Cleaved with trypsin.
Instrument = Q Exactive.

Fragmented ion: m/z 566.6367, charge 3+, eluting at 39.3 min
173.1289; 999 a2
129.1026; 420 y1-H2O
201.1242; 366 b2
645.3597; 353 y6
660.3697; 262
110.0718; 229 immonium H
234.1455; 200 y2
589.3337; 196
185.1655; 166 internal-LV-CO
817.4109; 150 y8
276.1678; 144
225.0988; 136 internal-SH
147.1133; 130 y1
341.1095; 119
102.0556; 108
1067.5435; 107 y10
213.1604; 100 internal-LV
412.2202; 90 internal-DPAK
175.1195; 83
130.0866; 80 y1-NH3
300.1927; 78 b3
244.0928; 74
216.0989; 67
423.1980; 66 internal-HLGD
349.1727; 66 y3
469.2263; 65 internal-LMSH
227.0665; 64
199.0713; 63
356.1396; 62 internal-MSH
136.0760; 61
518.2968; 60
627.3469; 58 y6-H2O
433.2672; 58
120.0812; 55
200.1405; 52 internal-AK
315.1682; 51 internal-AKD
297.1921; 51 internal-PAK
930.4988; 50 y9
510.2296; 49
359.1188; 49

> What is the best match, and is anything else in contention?
SLVLMSHLGDPAKDSK
Match probability: 99%
Likely interfering peptide: EDNLAALETR, 2+, precursor 566.29. Ions: y1 175.12, y2 276.17, b3 359.12, y4 518.30, y5 589.33, y6 660.37